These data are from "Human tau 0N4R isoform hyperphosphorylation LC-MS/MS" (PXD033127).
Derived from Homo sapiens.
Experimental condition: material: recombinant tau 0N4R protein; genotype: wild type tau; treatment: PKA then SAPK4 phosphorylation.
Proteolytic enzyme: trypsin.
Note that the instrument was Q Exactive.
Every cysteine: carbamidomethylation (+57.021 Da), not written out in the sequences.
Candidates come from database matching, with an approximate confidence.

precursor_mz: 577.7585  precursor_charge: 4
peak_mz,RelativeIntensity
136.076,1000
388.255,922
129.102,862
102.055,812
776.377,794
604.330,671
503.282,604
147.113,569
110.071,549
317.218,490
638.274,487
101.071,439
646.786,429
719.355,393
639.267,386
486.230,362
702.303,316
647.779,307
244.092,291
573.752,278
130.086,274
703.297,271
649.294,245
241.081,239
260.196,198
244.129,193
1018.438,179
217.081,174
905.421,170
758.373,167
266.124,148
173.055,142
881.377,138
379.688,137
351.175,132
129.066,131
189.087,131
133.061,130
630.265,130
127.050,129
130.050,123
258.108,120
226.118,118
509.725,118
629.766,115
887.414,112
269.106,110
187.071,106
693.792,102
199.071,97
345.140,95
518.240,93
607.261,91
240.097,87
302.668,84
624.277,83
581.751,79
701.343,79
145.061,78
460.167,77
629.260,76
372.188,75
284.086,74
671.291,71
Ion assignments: none made
Call: unknown
Neutral mass: 2307.005 Da